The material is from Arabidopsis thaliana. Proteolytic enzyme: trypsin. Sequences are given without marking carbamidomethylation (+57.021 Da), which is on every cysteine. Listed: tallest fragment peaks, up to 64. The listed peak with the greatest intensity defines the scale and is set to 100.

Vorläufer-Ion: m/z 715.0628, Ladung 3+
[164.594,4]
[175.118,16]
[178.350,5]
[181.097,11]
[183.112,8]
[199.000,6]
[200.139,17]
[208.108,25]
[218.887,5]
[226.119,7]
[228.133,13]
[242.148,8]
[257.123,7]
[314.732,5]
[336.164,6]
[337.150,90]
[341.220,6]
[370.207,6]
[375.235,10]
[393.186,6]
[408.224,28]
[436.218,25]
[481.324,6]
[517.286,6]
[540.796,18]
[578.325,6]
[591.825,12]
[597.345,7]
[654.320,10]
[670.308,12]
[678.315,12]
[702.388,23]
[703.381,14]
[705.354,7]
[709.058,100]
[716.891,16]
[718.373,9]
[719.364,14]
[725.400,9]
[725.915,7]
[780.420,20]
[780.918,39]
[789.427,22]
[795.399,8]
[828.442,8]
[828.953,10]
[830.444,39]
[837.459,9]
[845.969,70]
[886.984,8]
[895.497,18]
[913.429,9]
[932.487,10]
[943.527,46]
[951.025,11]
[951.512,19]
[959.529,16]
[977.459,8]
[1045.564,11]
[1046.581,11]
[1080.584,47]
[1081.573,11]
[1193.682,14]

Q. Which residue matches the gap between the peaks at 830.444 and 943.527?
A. Measured gap 113.083 versus residue mass 113.084: a match to leucine or isoleucine (L/I).

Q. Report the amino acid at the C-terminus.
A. R (arginine).

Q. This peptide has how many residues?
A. 18 residues.

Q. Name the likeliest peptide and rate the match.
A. QPQVLQQQLHLQQQASLR (very strong)

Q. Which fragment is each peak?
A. y1 175.118, int. QV-CO 200.139, b2-H2O 208.108, b2 226.119, int. QV 228.133, int. LQ 242.148, int. QQ 257.123, b3-H2O 336.164, b3-NH3 337.150, int. QVL 341.220, int. LQQ 370.207, y3 375.235, b4-NH3 436.218, y9²⁺ 540.796, b10-H2O²⁺ 591.825, y10²⁺ 597.345, y6 702.388, parent-H2O³⁺ 709.058, y12-NH3²⁺ 716.891, y12²⁺ 725.400, y13-H2O²⁺ 780.420, y13-NH3²⁺ 780.918, y13²⁺ 789.427, y7 830.444, y14-NH3²⁺ 837.459, y14²⁺ 845.969, y15-NH3²⁺ 886.984, y15²⁺ 895.497, b8-H2O 932.487, y8 943.527, y16-NH3²⁺ 951.025, y16²⁺ 959.529, b9-H2O 1045.564, y9 1080.584, y10 1193.682

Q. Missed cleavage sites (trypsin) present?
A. None present.

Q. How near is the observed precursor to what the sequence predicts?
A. m/z (calc) = 715.0625; error = +0.4 ppm.

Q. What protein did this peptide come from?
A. (thale cress) hypothetical protein (AT9943_LOCUS23146, A0A7G2FJ62), residues 430 to 447; it is shared, with other genes numbering 4.